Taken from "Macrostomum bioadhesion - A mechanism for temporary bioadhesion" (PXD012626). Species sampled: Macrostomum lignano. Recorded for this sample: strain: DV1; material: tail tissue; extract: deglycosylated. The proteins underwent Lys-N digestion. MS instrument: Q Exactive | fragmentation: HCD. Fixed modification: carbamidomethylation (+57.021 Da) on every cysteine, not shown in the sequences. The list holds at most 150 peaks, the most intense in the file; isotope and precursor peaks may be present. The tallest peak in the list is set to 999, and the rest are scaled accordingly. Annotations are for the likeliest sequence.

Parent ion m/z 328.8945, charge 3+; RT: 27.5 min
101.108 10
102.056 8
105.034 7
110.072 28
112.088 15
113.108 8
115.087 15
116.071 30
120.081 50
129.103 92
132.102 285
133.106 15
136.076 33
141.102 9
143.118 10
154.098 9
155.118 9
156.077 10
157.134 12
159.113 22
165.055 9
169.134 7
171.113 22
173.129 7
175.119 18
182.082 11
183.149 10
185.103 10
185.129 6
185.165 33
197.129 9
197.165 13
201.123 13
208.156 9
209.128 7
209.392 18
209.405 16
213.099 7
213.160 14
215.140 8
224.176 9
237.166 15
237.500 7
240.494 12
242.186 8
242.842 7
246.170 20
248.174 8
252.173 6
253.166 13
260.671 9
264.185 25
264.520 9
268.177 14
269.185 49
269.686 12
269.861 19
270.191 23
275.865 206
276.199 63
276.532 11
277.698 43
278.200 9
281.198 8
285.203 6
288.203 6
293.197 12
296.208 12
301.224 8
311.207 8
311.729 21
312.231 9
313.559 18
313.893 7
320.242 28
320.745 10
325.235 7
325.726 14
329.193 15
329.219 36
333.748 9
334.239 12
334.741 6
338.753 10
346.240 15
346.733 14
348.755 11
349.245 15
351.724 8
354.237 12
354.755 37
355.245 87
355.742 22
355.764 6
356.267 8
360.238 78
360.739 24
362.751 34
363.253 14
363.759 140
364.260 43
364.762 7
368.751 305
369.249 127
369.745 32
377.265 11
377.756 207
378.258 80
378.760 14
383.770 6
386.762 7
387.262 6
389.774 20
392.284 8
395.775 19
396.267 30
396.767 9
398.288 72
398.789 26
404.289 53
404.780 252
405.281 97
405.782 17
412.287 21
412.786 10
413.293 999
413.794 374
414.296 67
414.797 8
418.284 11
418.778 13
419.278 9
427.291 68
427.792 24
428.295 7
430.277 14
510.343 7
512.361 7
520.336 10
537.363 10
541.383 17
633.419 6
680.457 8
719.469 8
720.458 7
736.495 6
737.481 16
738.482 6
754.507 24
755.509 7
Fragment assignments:
* 132.102 = y_1 +L
* 285.203 = b_2 +KR
* 398.288 = b_3 +L
* 277.698 = b_4^2 +R
* 334.239 = b_5^2 +L
* 754.507 = b_6 +S
* 377.756 = b_6^2
* 427.291 = b_7^2 +V
* 213.160 = y_2-18
* 268.177 = b_2-17
* 537.363 = b_4-17
* 269.185 = b_4-17^2
* 325.235 = b_5-18^2
* 325.726 = b_5-17^2
* 736.495 = b_6-18
* 737.481 = b_6-17
* 368.751 = b_6-18^2
* 418.284 = b_7-18^2
* 418.778 = b_7-17^2
* 101.108 = a_1
* 112.088 = Imm-R-17
* 133.106 = y_1 iso1
* 269.686 = b_4-17^2 iso1
* 278.200 = b_4^2 iso1
* 334.741 = b_5^2 iso1
* 378.258 = b_6^2 iso1
* 378.760 = b_6^2 iso2
* 419.278 = b_7-17^2 iso1
* 427.792 = b_7^2 iso1
* 428.295 = b_7^2 iso2
* 738.482 = b_6-17 iso1
* 755.509 = b_6 iso1
Best hit: KRLRLSVL
Match confidence: 99%
Modified residues: none
Calculated mass: 983.6604 Da
Precursor mass error: +1.3 ppm
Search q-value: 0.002
Neutral mass: 983.662 Da
Cleavage: one end was not made by the enzyme
Order not shown by the fragments: K1-R2